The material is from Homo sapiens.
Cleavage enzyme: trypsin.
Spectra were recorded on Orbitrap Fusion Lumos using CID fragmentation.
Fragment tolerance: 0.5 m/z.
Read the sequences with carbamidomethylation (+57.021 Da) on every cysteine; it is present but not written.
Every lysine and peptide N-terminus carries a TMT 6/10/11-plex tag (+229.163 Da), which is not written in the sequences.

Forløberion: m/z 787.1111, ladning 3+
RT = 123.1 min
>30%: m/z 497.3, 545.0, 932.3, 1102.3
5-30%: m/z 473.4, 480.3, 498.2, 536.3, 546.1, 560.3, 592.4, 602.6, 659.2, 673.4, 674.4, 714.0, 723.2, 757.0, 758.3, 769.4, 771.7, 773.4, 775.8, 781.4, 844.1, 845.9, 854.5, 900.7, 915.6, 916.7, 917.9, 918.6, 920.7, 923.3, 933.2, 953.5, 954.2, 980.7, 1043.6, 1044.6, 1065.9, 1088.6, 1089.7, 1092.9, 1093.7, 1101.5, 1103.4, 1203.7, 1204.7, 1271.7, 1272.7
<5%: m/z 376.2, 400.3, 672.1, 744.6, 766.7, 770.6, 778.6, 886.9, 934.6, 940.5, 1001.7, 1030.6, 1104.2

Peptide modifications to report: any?
No modification to report.

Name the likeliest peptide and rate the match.
GLCLLEQIDSFKPPQR, high, 99%

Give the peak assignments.
545.0 → y7++
932.3 → b12++
497.3 → y4
1271.7 → b9
673.4 → b4
1272.7 → b9 M+1
915.6 → b6
723.2 → y10++
1043.6 → b7
900.7 → y13++
854.5 → y5
1203.7 → y8
980.7 → y14++ or b13++
674.4 → b4 M+1
714.0 → y10-H2O++
498.2 → y4 M+1
1088.6 → y7
560.3 → b3
602.6 → y8++
480.3 → y4-NH3
1044.6 → b7 M+1
916.7 → b6 M+1
844.1 → y12++
1204.7 → y8 M+1
1089.7 → y7 M+1
1001.7 → y6

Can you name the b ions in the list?
b3, b4, b6, b7, b9 and b12.

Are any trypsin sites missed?
None.